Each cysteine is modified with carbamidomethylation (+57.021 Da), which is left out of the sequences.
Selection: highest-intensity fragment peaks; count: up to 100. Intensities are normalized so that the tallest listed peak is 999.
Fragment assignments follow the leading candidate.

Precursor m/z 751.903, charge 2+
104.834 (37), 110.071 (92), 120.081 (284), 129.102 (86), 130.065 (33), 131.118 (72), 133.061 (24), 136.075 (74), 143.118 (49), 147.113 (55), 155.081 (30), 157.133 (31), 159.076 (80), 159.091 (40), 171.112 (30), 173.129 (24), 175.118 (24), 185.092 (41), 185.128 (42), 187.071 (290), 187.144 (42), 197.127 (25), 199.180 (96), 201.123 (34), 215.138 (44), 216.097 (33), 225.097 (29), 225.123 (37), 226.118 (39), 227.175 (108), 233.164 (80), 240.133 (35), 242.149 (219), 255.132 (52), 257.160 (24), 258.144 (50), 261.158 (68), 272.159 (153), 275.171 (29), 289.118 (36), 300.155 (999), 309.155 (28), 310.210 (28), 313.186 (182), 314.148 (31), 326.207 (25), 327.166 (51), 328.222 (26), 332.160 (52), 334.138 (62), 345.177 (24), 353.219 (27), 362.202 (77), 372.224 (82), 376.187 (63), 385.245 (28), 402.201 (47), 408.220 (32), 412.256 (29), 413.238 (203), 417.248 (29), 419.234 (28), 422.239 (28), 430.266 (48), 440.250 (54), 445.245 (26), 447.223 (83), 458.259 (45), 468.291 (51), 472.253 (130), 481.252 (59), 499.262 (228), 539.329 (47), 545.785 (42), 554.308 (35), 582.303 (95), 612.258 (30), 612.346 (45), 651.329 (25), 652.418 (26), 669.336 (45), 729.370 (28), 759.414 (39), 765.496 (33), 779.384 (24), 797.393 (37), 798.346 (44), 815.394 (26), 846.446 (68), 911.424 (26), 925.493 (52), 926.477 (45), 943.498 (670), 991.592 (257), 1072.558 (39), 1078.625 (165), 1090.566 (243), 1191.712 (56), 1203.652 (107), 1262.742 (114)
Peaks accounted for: 110.071 is imm. H, 120.081 is imm. F, 129.102 is y1-H2O, 147.113 is y1, 157.133 is int AI-CO, 159.076 is a2, 185.092 is int PS, 185.128 is int AI, 187.071 is b2, 199.180 is int IL-CO, 216.097 is int SQ, 225.097 is int HS, 227.175 is int IL, 233.164 is int LF-CO, 257.160 is y2-H2O, 258.144 is y2-NH3, 261.158 is int LF, 272.159 is a3, 275.171 is y2, 300.155 is b3, 314.148 is int FPS-H2O, 332.160 is int FPS, 345.177 is y3-NH3, 362.202 is y3, 385.245 is a4, 413.238 is b4, 445.245 is int LFPS, 472.253 is y8 2+, 481.252 is y4-H2O, 499.262 is y4, 545.785 is y9 2+, 582.303 is int PSFIH, 612.346 is y5, 669.336 is int PSFIHS, 759.414 is y6, 846.446 is y7, 925.493 is y8-H2O, 926.477 is y8-NH3, 943.498 is y8, 1072.558 is y9-H2O, 1090.566 is y9, 1203.652 is y10
Likeliest peptide: DAILFPSFIHSQK (65%) / DALLFPSFIHSQK (35%)
Leucine and isoleucine cannot be told apart here.

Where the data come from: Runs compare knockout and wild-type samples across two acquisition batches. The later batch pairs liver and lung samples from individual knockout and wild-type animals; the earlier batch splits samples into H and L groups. Sample details: genotype: wild type; material: liver. Cleavage enzyme: trypsin. The data were collected using HCD fragmentation.